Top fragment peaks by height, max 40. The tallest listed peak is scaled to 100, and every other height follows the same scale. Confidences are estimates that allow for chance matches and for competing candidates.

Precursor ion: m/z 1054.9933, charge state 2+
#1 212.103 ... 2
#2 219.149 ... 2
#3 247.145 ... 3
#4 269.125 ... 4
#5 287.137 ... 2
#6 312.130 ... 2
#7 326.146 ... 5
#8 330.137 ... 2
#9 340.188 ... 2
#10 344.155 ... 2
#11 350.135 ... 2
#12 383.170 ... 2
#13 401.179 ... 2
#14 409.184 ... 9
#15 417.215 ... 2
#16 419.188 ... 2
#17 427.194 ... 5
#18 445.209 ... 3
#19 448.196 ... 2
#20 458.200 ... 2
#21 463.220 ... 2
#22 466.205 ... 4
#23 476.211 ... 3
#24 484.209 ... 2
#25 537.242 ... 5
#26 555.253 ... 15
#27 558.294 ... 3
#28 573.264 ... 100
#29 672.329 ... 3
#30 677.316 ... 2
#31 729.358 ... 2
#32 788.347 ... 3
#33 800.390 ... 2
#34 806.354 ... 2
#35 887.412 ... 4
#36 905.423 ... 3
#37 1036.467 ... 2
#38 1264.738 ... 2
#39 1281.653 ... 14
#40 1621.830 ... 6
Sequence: EYGLIDDVMTTAAGVPGGGGTGA
Confidence in the match: very high
Other candidates: nothing close
Mods: none
Formula: C89H141N23O34S
Share of listed intensity explained: 75%
Bonds covered: 11 of 22
Organism: Streptomyces rimosus
Precursor neutral mass: 2107.972 Da
Order not shown by the fragments: E1-G3, I5-D7, T10-A12, G18-A23
Fragment ions:
m/z 212.10: internal PGG
m/z 269.13: internal PGGG
m/z 287.14: y4-H2O
m/z 326.15: internal PGGGG
m/z 344.16: y5-H2O
m/z 350.14: b3
m/z 401.18: y6-H2O
m/z 419.19: y6
m/z 427.19: internal PGGGGT
m/z 445.21: b4-H2O
m/z 458.20: y7-H2O
m/z 463.22: b4
m/z 476.21: y7
m/z 555.25: y8-H2O
m/z 558.29: b5-H2O
m/z 573.26: y8
m/z 672.33: y9
m/z 729.36: y10
m/z 788.35: b7-H2O
m/z 800.39: y11
m/z 806.35: b7
m/z 887.41: b8-H2O
m/z 905.42: b8
m/z 1036.47: b9

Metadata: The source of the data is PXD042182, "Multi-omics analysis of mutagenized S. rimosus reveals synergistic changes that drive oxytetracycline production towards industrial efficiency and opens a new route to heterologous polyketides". Source organism: Streptomyces rimosus subsp. rimosus. The sample: material: cells. Enzymatic digestion was performed using trypsin. The instrument used was Q Exactive HF. Note that fragments of known charge are reported as if singly charged.